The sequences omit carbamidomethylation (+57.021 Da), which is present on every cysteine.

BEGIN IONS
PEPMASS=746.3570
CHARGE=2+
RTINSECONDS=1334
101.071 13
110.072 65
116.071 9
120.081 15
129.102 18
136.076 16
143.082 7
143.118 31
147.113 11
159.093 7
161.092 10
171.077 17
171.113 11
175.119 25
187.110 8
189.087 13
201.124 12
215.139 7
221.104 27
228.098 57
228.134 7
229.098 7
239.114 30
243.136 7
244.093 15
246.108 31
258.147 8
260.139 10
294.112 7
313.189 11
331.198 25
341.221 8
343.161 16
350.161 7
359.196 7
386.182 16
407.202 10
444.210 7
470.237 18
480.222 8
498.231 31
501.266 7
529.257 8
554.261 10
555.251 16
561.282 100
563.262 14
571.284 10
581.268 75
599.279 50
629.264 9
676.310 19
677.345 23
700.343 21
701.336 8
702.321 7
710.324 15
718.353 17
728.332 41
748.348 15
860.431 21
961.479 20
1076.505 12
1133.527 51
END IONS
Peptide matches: {"STGIGDTIADGPTMR": "confident"}
Modified residues: none | Formula: C60H102N18O24S | Theoretical neutral mass: 1490.7035 Da | Precursor mass error: -2.7 ppm | Backbone bonds with an ion: 9 of 14 | Source protein: DNA-directed RNA polymerase II subunit RPB1 (RPO21, P04050) | Location: 663-677 | Taxon: Saccharomyces cerevisiae | Specificity: one end was not made by the enzyme | Order taken from the database: S1-T2, I8-A9, G11-M14
Labelled peaks:
161.09,a2
171.08,b2-H2O
175.12,y1
189.09,b2
228.10,b3-H2O
228.13,int. GIG
244.09,int. ADG
246.11,b3
331.20,a4
343.16,int. GIGD
359.20,b4
561.28,y5
676.31,y6
860.43,y8
961.48,y9
1076.51,y10
1133.53,y11

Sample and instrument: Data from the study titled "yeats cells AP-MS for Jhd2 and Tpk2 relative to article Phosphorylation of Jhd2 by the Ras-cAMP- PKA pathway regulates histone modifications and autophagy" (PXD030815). organism=Saccharomyces cerevisiae. The enzyme used for digestion was trypsin. Instrument: Q Exactive HF (fragmentation by HCD).